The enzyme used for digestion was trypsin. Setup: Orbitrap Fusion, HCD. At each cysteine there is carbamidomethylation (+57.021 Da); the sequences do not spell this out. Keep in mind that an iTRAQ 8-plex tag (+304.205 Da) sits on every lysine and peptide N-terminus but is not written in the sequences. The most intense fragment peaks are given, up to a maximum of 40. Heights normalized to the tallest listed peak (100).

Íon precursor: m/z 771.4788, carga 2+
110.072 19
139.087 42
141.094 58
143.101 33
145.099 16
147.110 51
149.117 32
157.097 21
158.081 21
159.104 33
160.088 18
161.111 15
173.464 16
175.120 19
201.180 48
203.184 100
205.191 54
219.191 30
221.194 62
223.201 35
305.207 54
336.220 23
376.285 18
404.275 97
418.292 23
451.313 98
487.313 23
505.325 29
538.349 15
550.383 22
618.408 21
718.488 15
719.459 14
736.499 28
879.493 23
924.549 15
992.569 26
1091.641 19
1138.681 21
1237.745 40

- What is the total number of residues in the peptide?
  Peptide length = 8 residues.

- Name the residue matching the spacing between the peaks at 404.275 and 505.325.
  The residue matching the gap of 101.050 is threonine (T), residue mass 101.048.

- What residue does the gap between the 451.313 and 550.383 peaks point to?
  The match is valine (V): gap 99.070, residue mass 99.068.

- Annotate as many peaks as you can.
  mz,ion
451.31,y1+
404.28,b1+
505.33,b2+
992.57,b6+
487.31,b2-H2O+
879.49,b5+
550.38,y2+
618.41,b3+
1138.68,y7+
1091.64,b7+
376.29,a1+
924.55,y5+
719.46,b4+

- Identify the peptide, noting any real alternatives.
  VTLTCLVK (prob. 0.99)

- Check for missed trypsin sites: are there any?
  There are none.